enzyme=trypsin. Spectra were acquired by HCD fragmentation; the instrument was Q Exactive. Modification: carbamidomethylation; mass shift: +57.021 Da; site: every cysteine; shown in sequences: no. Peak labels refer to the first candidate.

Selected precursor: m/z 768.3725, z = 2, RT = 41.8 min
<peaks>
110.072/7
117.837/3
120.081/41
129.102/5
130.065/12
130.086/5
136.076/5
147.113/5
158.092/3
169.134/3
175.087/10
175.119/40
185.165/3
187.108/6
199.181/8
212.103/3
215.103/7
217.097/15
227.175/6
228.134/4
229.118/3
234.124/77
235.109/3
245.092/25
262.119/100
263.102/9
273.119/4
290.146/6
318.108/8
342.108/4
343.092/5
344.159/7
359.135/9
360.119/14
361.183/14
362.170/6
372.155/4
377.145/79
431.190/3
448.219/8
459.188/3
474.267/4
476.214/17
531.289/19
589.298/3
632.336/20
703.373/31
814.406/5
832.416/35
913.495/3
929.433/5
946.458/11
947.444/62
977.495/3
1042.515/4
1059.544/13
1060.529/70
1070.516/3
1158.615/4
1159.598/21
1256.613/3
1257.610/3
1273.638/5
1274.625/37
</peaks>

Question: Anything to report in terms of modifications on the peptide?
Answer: Yes, it carries deamidation on N6.

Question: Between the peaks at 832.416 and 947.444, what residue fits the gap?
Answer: A gap of 115.028 fits asparagine (N) with deamidation, residue mass 115.027.

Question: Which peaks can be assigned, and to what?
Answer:
175.12	y1 +R
290.15	y2 +D
361.18	y3 +A
474.27	y4 +L
531.29	y5 +G
632.34	y6 +T
703.37	y7 +A
832.42	y8 +E
947.44	y9 +N[+0.9840]
1060.53	y10 +L
1159.60	y11 +V
1274.63	y12 +D
262.12	b2 +NF
377.15	b3 +D
476.21	b4 +V
589.30	b5 +L
158.09	y1-NH3
273.12	y2-NH3
344.16	y3-NH3
814.41	y8-H2O
929.43	y9-H2O
1042.52	y10-H2O
1256.61	y12-H2O
245.09	b2-NH3
359.14	b3-H2O
360.12	b3-NH3
459.19	b4-NH3
234.12	a2
448.22	a4
187.11	internal DV-CO
215.10	internal DV
229.12	internal LN[+0.9840]
235.11	internal FD-CO
263.10	internal FD
362.17	internal FDV
120.08	immonium F
1257.61	y12-H2O 13C

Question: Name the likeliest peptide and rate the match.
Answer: NFDVLN[+0.9840]EATGLADR, probability 99%

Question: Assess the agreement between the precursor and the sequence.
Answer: The mass error is +2.7 ppm, as the calculated m/z is 768.3705.